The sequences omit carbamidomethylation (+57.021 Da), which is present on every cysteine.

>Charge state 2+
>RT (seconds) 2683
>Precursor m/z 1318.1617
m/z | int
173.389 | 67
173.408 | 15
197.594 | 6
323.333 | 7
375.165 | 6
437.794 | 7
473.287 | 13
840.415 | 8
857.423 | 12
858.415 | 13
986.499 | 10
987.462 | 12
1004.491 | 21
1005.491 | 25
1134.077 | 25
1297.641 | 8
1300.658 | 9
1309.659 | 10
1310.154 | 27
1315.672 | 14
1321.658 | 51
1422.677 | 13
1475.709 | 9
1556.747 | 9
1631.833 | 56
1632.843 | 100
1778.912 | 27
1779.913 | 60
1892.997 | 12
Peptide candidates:
#1 GPGASPNYIFPLTPSTNFSVDNLAR 0.60
Neutral mass: 2634.309 Da
Peak annotations: 1632.843: y15 isotope, 1631.833: y15, 1778.912: y16, 1310.154: parent-17^2+ isotope, 1005.491: b10 isotope, 1004.491: b10, 1315.672: b13, 473.287: y4, 857.423: b9, 987.462: b10-17, 1309.659: parent-17^2+, 375.165: int(PNY)

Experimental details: The sample comes from Ferrimicrobium acidiphilum DSM 19497. Experimental condition: run type: fraction series; strain: DSM 19497; material: cells; fraction: basic reverse phase fraction 03. The protein sample was treated with trypsin for digestion. Setup: Orbitrap Fusion, HCD.